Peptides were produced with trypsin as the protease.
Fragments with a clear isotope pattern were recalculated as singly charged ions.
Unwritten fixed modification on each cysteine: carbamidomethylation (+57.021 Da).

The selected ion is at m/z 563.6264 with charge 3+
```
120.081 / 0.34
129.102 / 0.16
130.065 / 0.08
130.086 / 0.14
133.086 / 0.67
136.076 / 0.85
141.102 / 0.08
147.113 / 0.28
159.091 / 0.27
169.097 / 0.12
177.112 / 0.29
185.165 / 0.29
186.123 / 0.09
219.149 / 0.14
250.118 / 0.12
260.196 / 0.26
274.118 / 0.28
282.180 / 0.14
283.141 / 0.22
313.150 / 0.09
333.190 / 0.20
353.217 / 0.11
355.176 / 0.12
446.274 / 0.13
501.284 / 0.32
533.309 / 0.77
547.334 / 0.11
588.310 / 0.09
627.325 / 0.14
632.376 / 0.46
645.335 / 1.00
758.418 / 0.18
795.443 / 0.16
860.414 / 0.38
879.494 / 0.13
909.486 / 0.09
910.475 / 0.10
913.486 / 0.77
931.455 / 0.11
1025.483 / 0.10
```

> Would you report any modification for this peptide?
None.

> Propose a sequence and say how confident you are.
#1 APLASTFGDAIGSPAWK | 99%

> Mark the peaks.
645.335 = y6, 860.414 = b9, 120.081 = imm F, 501.284 = y4, 147.113 = y1, 159.091 = imm W, 333.190 = y2, 758.418 = y7, 129.102 = y1-18, 282.180 = b3, 130.086 = y1-17, 627.325 = y6-18, 355.176 = int PAW, 169.097 = b2, 353.217 = b4, 931.455 = b10, 313.150 = int GSPA, 588.310 = y5, 141.102 = a2

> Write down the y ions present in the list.
y1, y2, y4, y5, y6 and y7.

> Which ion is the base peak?
Peak at m/z 645.335, assigned y6: the last 6 residues (GSPAWK), charge 1+.

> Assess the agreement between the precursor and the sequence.
+0.2 ppm, based on a calculated m/z of 563.6263.